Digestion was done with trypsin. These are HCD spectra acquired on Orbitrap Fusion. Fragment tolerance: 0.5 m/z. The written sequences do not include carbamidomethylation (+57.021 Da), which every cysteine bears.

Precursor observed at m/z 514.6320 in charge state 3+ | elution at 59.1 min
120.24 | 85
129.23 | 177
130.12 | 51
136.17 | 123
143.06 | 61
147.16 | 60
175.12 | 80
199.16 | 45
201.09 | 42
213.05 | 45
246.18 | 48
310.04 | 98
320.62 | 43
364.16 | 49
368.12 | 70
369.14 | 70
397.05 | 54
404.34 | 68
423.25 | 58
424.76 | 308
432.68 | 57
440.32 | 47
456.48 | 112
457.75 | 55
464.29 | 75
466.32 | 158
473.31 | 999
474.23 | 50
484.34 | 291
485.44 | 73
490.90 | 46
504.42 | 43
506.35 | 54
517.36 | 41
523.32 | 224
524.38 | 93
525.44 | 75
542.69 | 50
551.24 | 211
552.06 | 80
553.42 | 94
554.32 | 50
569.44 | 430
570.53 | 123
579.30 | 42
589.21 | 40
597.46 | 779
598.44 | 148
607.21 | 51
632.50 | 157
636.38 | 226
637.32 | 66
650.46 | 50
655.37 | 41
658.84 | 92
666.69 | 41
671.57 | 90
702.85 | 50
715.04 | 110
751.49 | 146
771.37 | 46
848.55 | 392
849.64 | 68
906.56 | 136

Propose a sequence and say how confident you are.
  RILTIPPDLGYGAR - 99%

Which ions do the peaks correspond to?
175.12 is y1; 246.18 is y2; 466.32 is y4; 523.32 is y5; 636.38 is y6; 751.49 is y7; 848.55 is y8; 424.76 is y8++; 473.31 is y9++; 484.34 is b4; 597.46 is b5; 906.56 is b8; 129.23 is a1; 569.44 is a5; 136.17 is imm. Y; 485.44 is b4 isotope; 524.38 is y5 isotope; 598.44 is b5 isotope; 637.32 is y6 isotope; 849.64 is y8 isotope